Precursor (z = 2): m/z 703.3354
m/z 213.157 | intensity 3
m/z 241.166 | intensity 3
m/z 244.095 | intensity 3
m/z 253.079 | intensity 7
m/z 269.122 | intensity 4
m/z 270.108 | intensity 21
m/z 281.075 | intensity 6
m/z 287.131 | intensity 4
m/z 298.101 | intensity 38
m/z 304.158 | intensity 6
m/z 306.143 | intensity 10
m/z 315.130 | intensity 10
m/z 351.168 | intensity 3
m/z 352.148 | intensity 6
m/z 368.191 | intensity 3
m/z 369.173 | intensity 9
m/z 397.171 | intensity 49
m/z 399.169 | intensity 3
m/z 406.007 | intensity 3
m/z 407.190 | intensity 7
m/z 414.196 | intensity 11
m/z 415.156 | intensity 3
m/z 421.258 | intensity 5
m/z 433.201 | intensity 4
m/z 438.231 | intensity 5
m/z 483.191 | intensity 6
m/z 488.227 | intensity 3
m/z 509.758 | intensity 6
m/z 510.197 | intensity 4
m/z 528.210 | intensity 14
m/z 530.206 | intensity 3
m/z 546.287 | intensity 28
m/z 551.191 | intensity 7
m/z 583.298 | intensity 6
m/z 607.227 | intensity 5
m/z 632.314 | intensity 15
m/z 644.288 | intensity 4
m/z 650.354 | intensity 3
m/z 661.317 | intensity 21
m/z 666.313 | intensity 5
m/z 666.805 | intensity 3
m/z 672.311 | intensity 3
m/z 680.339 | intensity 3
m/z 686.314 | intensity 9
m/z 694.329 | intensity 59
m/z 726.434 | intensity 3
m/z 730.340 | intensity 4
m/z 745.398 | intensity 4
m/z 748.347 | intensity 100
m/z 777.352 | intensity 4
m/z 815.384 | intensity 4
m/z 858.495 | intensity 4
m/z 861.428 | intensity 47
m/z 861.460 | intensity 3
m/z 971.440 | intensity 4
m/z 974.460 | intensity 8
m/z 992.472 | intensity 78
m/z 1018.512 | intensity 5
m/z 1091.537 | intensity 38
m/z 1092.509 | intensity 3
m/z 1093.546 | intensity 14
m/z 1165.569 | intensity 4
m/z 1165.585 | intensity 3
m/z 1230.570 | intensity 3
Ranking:
* QE[+57.0215]VMISDLEER 40%
* [+57.0215]-QEVMISDLEER 25%
* something unlisted 35%
Explained peaks (first sequence): y6 748.347, y8 992.472, precursor-H2O++ 694.329, b3-NH3 397.171, y7 861.428, y9 1091.537, b2-NH3 298.101, y4 546.287, y5 661.317, b4-NH3 528.210, b3 414.196, b2 315.130, y8-H2O 974.460, y2 304.158, y5-NH3 644.288, y3 433.201, y6-H2O 730.340, a2 287.131, y8-NH3++ 488.227

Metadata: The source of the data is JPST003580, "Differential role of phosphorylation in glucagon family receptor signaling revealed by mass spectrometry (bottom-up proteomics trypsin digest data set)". The specimen is from Homo sapiens. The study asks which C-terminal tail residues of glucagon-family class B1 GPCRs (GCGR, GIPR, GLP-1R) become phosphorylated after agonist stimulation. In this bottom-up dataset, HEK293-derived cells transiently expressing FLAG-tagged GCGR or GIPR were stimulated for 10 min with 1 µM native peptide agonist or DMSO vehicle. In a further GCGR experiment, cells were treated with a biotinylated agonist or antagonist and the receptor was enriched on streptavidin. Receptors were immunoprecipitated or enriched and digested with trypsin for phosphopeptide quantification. Conditions of this sample: strain: FreeStyle 293-F; material: cells; treatment: glucagon (1-29); dose: 1 µM; time: 10 min. Enzymatic digestion was performed using trypsin.